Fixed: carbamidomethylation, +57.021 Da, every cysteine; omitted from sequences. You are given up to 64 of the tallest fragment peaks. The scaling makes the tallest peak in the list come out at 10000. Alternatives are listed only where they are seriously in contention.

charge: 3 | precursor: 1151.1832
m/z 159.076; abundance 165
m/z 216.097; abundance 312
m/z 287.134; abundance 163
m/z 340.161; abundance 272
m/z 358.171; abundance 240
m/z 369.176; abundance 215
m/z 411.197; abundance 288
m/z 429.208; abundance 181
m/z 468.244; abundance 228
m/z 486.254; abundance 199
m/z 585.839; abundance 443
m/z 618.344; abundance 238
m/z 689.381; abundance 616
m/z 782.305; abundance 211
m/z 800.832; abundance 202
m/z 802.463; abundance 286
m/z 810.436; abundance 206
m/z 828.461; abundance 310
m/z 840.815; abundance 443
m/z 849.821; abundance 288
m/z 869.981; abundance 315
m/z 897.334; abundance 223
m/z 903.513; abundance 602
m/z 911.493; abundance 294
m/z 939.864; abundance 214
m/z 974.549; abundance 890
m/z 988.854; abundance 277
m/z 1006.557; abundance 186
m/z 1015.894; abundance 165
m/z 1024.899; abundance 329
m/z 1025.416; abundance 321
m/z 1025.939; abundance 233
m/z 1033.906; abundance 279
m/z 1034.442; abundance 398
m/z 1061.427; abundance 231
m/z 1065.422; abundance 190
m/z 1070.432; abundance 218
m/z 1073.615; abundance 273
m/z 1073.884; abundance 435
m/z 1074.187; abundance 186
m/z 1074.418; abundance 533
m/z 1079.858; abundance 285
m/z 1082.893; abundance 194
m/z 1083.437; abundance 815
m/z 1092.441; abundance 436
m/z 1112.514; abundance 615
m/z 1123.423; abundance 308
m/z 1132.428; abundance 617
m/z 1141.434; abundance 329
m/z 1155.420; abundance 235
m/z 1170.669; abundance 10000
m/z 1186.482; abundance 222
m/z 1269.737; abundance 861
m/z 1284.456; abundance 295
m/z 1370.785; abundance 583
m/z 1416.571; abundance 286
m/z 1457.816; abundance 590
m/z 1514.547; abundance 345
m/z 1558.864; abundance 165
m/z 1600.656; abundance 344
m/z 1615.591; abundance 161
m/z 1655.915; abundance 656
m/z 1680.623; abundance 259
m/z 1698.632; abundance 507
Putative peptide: KKGS[Phospho]GEDDEEETETT[Phospho]PTSTVPVATIAQETLK
Reliability: 0.95
Molecular formula: C137H229N35O64P2 | Share of listed intensity explained: 69% | Cleavages seen: 18 of 30 | Observed mass: 3450.528 Da | Residues whose order the peaks leave open: K1-D7, T12-E13, Q27-K31
Peak assignments: internal PTSTV = 486.254, y11 2+ = 585.839, y5 = 618.344, y6 = 689.381, b7 = 782.305, y7 = 802.463, y16 2+ = 828.461, b15-H3PO4 2+ = 849.821, y17-H3PO4 2+ = 869.981, b8 = 897.334, y8 = 903.513, y9 = 974.549, b17-H2O 2+ = 988.854, y10 = 1073.615, b19-H2O 2+ = 1082.893, b20-H3PO4 2+ = 1092.441, b20-H2O 2+ = 1132.428, b20 2+ = 1141.434, b10 = 1155.420, y11 = 1170.669, b11-H3PO4 = 1186.482, y12 = 1269.737, b11 = 1284.456, y13 = 1370.785, b13-H3PO4 = 1416.571, y14 = 1457.816, b13 = 1514.547, y15 = 1558.864, b14 = 1615.591, y16 = 1655.915, b15-H3PO4 = 1698.632

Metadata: Organisms in this study: Saccharomyces cerevisiae and Homo sapiens. The sample: extract: phosphopeptides (Fe(III)-IMAC enrichment). Recorded on Orbitrap Fusion Lumos.